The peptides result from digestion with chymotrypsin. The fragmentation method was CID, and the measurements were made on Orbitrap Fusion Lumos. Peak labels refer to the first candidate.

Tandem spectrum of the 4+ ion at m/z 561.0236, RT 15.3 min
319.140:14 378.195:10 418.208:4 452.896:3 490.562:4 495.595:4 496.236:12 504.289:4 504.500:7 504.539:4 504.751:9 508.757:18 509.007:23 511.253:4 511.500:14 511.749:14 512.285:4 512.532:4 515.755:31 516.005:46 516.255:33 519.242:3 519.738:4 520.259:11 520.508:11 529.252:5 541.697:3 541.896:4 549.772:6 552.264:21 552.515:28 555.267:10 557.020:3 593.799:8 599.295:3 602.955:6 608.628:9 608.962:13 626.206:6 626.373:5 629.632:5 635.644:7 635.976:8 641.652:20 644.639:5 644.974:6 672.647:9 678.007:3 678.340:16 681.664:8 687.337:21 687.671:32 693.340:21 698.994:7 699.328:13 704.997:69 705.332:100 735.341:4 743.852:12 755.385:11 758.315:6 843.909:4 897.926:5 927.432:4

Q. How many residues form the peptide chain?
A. It has 19 residues.

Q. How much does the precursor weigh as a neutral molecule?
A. The value is 2240.065 Da, the product of (m/z − 1.00728) and 4.

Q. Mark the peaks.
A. y18^3 M+1 (705.332), y18^3 (704.997), b18^3 M+1 (687.671), b18^3 (687.337), b17^3 (641.652), y12^2 (678.340), y2 (319.140), b16^3 M+1 (608.962), b13^3 (496.236), b13^2 (743.852), y6 (755.385), y4 (555.267), y6^2 (378.195), y17^3 (672.647), b16^3 (608.628), b10^2 (593.799), b6 (758.315), y16^3 (629.632), b13-NH3^2 (735.341), y3 (418.208), b15^2 (843.909), y9-NH3^2 (519.738), y8 (927.432), y9-H2O^2 (519.242)

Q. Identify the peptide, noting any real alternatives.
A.
1. KPENC(cam)EKTAKQGDTVHVHY (confidence 0.99)

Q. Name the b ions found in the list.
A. b6, b10, b13, b15, b16, b17 and b18.

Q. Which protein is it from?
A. peptidylprolyl isomerase (CHLRE_11g479050v5, A8J746), residues 42 to 60.

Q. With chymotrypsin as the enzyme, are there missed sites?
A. There are none.

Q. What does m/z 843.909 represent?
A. The identity of the m/z 843.909 peak is b15^2: the first 15 residues (KPENCEKTAKQGDTV), charge 2+.